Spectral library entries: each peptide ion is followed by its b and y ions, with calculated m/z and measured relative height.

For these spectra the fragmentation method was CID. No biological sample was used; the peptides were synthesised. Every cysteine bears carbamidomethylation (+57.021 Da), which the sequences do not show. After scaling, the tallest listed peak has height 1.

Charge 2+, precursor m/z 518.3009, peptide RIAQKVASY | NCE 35
182.081(0.215) = y1
269.113(0.405) = y2
270.192(0.089) = b2
299.195(0.038) = b5^2
340.150(0.557) = y3
341.230(0.114) = b3
348.729(0.291) = b6^2
383.708(0.101) = y7^2
384.248(0.595) = b7^2
427.764(0.456) = b8^2
439.219(0.089) = y4
440.250(0.215) = y8^2
469.288(0.532) = b4
567.314(0.076) = y5
597.383(0.456) = b5
695.372(0.025) = y6
696.452(1.000) = b6
766.409(0.025) = y7
767.489(0.595) = b7
854.521(0.038) = b8
879.493(0.038) = y8

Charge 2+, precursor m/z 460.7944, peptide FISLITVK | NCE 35
261.160(0.280) = b2
347.229(0.030) = y3
348.192(0.030) = b3
573.397(0.030) = y5
574.360(0.020) = b5
660.429(1.000) = y6
773.513(0.010) = y7

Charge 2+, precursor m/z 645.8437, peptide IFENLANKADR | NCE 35
261.160(0.160) = b2
290.146(0.070) = y2
337.683(0.020) = y6^2
361.183(0.200) = y3
390.202(0.070) = b3
394.225(0.040) = y7^2
451.246(0.290) = y8^2
489.278(0.170) = y4
501.274(0.020) = b9^2
504.245(0.180) = b4
515.767(0.510) = y9^2
558.788(0.040) = b10^2
589.302(0.720) = y10^2
603.321(0.410) = y5
617.329(0.340) = b5
674.358(1.000) = y6
688.366(0.060) = b6
787.442(0.340) = y7
802.409(0.030) = b7
901.485(0.480) = y8
930.504(0.040) = b8
1001.541(0.060) = b9
1030.528(0.530) = y9
1116.568(0.390) = b10
1177.596(0.030) = y10

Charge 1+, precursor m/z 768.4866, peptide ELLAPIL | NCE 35
243.134(0.020) = b2
245.186(0.010) = y2
342.239(1.000) = y3
356.218(0.040) = b3
413.276(0.150) = y4
427.255(0.120) = b4
524.308(0.100) = b5
526.360(0.070) = y5
637.392(0.430) = b6

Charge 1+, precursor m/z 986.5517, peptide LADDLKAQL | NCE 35
300.155(0.020) = b3
415.182(0.080) = b4
459.293(0.100) = y4
528.266(0.200) = b5
572.377(0.130) = y5
656.361(0.200) = b6
687.404(0.110) = y6
727.398(0.760) = b7
802.430(0.060) = y7
855.457(1.000) = b8
873.468(0.140) = y8